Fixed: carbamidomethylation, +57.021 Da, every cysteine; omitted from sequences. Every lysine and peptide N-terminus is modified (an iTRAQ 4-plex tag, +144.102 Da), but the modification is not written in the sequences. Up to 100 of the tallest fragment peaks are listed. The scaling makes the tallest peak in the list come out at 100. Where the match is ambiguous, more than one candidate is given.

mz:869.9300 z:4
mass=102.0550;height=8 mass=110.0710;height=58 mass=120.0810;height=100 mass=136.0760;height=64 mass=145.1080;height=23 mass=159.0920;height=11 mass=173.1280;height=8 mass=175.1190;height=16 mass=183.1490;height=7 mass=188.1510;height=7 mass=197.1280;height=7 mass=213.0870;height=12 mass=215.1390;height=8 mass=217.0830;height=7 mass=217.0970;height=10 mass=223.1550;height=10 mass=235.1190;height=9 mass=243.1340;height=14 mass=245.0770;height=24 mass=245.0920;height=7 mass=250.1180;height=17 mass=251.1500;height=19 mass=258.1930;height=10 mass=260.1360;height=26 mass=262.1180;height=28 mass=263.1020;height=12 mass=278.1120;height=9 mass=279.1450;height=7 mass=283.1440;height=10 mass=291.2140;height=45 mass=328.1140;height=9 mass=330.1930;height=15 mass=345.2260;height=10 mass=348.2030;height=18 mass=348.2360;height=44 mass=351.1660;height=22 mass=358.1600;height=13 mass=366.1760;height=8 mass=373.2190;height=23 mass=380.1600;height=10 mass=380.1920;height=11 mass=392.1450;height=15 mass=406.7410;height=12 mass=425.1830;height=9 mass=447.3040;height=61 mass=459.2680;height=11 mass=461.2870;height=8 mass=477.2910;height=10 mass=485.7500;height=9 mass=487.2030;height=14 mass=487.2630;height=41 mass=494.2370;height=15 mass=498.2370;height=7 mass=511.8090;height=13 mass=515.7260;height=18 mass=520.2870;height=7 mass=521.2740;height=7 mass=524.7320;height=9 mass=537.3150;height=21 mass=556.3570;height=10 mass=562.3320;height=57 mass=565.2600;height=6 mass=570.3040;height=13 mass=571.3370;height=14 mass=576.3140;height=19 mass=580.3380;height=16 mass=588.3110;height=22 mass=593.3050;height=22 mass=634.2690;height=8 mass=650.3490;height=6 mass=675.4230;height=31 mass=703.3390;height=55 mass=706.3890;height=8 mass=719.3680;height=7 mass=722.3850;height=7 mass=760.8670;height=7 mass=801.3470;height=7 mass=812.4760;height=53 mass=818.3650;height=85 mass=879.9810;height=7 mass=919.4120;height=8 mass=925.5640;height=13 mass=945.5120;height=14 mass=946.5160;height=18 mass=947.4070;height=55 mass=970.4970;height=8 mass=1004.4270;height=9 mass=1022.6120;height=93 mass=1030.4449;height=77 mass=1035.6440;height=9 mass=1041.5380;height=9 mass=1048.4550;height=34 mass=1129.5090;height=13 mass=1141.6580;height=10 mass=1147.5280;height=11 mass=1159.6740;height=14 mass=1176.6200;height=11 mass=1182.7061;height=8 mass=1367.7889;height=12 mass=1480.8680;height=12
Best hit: DINTDDETVFNYFDELEIHPIHIDVGK
Est. probability: 0.99
Modified residues: only the fixed ones
Elemental formula: C151[13C]6H234N36[15N]2O51
Calculated monoisotopic mass: 3475.7027 Da
Precursor mass error: -3.4 ppm
Share of listed intensity explained: 75%
Bond coverage: 18 of 26
Protein: Adenylate kinase 7 (Ak7, Q9D2H2)
Organism: Mus musculus
Assigned peaks: 291.2140 y1 | 348.2360 y2 | 447.3040 y3 | 562.3320 y4 | 812.4760 y6 | 406.7410 y6^2+ | 925.5640 y7 | 1022.6120 y8 | 511.8090 y8^2+ | 1159.6740 y9 | 580.3380 y9^2+ | 879.9810 y14^2+ | 260.1360 b1 | 373.2190 b2 | 487.2630 b3 | 588.3110 b4 | 703.3390 b5 | 818.3650 b6 | 947.4070 b7 | 1048.4550 b8 | 1147.5280 b9 | 1141.6580 y9-H2O | 571.3370 y9-H2O^2+ | 570.3040 b4-H2O | 1030.4449 b8-H2O | 1129.5090 b9-H2O | 345.2260 a2 | 459.2680 a3 | 919.4120 a7 | 215.1390 int EL-CO | 217.0830 int TD | 223.1550 int IH-CO | 235.1190 int HP | 243.1340 int EL | 245.0770 int DE | 250.1180 int NY-CO | 251.1500 int IH | 262.1180 int FN | 263.1020 int FD | 278.1120 int NY | 348.2030 int IHP | 358.1600 int DEL | 366.1760 int HID | 380.1920 int EIH | 392.1450 int FDE | 425.1830 int FNY | 461.2870 int IHPI | 487.2030 int DELE | 576.3140 int PIHID | 102.0550 imm. E | 110.0710 imm. H | 120.0810 imm. F | 136.0760 imm. Y | 145.1080 whole tag

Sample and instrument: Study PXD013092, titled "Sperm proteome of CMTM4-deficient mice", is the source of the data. Taxonomy: Mus musculus. Recorded for this sample: material: sperm; itraq mix: Cmtm4 knockout and wild type. The protease here was trypsin. Instrument = Q Exactive.